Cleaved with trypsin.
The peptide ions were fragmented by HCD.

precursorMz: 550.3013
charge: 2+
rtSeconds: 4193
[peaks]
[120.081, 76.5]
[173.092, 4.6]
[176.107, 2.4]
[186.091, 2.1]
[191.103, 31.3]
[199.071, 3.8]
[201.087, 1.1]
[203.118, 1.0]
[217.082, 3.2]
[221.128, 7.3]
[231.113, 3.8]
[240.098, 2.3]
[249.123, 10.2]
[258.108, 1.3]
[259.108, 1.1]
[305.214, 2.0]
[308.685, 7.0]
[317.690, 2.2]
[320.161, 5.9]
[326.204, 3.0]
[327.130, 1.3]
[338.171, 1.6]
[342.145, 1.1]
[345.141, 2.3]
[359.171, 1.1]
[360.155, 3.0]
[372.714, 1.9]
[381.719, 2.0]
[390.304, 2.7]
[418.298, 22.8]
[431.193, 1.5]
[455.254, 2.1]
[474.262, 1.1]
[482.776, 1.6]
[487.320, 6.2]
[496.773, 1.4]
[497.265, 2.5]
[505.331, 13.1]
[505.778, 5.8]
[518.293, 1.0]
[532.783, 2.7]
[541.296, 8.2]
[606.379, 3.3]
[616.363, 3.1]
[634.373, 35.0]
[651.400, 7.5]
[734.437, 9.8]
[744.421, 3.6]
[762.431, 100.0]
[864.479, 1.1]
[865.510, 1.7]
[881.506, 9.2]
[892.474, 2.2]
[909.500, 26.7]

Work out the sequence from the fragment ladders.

The uncharged mass of the precursor at m/z 550.3013 (2+) is 1098.588 Da.

Start at 1.007 (a proton) and follow the b series from the N-terminus:
b1 418.298: +417.291 = L/I with the terminal +304.21
b2 505.331: +87.033 = S
b3 634.373: +129.042 = E
b4 762.431: +128.058 = Q
b5 909.500: +147.069 = F
From the final b ion to the full peptide (MH+, water subtracted): 172.08 = a gap that may be A + T (this step gives no order)

What the steps support is (tmtpro)-LSEQF[gap 172.08]; they leave the rest open. L is written for L/I.

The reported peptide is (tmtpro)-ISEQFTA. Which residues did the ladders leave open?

172.08 Da is TA, whose residues add up to 172.085.
The peptide's calculated mass is 1098.588 Da.

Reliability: confident, 98%
Fragment annotation:
  120.081 Imm-F
  173.092 y2-H2O
  191.103 y2
  199.071 int(SE-H2O)
  217.082 int(SE)
  221.128 int(FT-CO)
  231.113 int(FT-H2O)
  240.098 int(EQ-H2O)
  249.123 int(FT)
  258.108 int(EQ)
  305.214 cleaved tag
  320.161 y3-H2O
  327.130 int(SEQ-H2O)
  338.171 y3
  345.141 int(SEQ)
  390.304 a1
  418.298 b1
  487.320 b2-H2O
  505.331 b2
  541.296 precursor-H2O++
  606.379 a3
  616.363 b3-H2O
  634.373 b3
  734.437 a4
  744.421 b4-H2O
  762.431 b4
  881.506 a5
  892.474 b5-NH3
  909.500 b5